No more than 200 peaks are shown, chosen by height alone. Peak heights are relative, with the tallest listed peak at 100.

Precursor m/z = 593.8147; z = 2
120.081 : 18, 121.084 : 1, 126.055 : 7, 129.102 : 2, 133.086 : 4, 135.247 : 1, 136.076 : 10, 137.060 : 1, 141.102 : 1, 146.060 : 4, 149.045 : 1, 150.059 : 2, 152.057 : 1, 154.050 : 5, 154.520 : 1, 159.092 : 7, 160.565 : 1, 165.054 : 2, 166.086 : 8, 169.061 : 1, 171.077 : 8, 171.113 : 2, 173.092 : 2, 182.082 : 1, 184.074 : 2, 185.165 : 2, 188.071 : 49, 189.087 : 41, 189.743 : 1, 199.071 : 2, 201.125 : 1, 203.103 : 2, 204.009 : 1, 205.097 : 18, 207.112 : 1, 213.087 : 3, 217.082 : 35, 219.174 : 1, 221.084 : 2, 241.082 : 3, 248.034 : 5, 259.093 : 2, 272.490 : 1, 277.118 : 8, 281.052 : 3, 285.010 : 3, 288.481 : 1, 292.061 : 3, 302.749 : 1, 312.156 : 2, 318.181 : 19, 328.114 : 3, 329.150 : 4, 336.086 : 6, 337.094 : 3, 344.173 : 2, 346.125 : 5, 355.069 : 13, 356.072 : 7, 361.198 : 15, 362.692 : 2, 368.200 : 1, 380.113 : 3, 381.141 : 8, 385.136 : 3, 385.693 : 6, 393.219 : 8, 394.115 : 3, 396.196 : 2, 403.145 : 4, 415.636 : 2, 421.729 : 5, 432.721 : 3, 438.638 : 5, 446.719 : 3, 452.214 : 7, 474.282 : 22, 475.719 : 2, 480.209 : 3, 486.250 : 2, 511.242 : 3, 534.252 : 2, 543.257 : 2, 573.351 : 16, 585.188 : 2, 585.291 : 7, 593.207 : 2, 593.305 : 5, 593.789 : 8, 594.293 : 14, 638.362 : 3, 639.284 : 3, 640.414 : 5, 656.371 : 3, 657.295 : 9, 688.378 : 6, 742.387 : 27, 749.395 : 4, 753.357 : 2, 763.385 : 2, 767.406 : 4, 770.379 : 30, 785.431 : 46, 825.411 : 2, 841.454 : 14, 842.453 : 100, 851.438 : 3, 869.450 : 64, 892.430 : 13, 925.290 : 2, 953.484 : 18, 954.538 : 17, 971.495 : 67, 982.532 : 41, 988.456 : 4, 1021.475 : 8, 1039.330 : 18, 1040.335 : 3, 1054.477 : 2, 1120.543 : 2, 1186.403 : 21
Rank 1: EERQNIVLW, probability 99%
Calculated monoisotopic mass: 1185.6142 Da
Explained intensity: 26%
Backbone bonds with an ion: 6 of 8
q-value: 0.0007
Source protein: Vacuole membrane protein 1 (VMP1, Q96GC9)
Location: 39-47
Neutral mass: 1185.615 Da
Stretches of unproven order: R3-Q4
Explained peaks: 159.092 = Imm-W; 205.097 = y1; 241.082 = b2-H2O; 259.093 = b2; 318.181 = y2; 329.150 = b5++; 385.693 = b6++; 543.257 = b4; 639.284 = b5-H2O; 657.295 = b5; 742.387 = a6; 753.357 = b6-NH3; 770.379 = b6; 841.454 = a7; 851.438 = b7-H2O; 869.450 = b7; 954.538 = a8; 982.532 = b8
Likely also present: SEEGPDVLRW/2 at m/z 594.29, with 217.082 = b2; 346.125 = b3; 361.198 = y2; 403.145 = b4; 474.282 = y3; 573.351 = y4; 688.378 = y5; 785.431 = y6; 842.453 = y7; 971.495 = y8

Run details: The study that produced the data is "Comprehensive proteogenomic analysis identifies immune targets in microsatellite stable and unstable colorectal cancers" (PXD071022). The sample originates from Homo sapiens. Experimental condition: material: primary tumor tissue (sigmoid colon); clinical group: colon adenocarcinoma; extract: HLA class I peptides (W6/32 immunoprecipitation). These peptides were analyzed without prior protease digestion. The peptides were measured on Orbitrap Ascend.